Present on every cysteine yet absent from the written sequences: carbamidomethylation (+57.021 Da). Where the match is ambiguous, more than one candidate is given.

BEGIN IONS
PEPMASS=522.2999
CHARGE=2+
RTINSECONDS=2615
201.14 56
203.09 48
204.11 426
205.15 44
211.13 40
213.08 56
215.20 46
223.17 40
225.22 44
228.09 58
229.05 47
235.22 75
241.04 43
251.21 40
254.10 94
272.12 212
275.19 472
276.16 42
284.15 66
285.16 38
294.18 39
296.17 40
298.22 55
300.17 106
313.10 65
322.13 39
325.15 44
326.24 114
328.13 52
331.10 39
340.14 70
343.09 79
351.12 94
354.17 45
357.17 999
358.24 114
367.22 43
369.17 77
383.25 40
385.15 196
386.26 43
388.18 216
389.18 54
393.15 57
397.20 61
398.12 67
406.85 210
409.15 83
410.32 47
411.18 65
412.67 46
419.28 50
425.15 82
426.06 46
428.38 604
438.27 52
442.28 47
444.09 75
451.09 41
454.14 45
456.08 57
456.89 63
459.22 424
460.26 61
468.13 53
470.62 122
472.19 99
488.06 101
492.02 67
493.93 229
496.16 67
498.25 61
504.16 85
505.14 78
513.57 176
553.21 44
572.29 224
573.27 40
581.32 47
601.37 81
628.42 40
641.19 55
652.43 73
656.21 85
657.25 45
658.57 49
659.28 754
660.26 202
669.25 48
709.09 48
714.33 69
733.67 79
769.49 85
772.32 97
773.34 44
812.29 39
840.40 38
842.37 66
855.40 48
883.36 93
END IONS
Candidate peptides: {"GMT(-h2o)LSIALAGK": "very likely, 90%"}
Modifications: dehydration on T3 | Formula: C46H82N12O13S | Monoisotopic mass: 1042.5845 Da | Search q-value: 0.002 | Species: Bacillus subtilis | Neutral mass: 1042.585 Da | Order taken from the database: G10-K11
Annotation: [(357.17, "a4"), (659.28, "y7"), (428.38, "y9²⁺"), (275.19, "y3"), (204.11, "y2"), (459.22, "y5"), (493.93, "y10²⁺"), (572.29, "y6"), (388.18, "y4"), (272.12, "b3"), (660.26, "y7 M+1"), (385.15, "b4"), (513.57, "p-H2O²⁺"), (472.19, "b5"), (772.32, "y8"), (254.10, "b3-H2O"), (656.21, "b7"), (769.49, "b8"), (460.26, "y5 M+1"), (389.18, "y4 M+1"), (855.40, "y9"), (657.25, "b7 M+1"), (454.14, "b5-H2O"), (773.34, "y8 M+1"), (386.26, "b4 M+1"), (367.22, "b4-H2O"), (573.27, "y6 M+1"), (840.40, "b9")]

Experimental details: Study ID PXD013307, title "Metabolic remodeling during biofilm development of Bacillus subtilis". Organism of origin: Bacillus subtilis subsp. subtilis NCIB 3610 = ATCC 6051 = DSM 10. The sample: strain: NCIB 3610; material: pellicle biofilm cells; time: 28 h. Proteins were cut into peptides with trypsin. Fragmentation mode: HCD. MS2 resolution: low (0.5 m/z tolerance).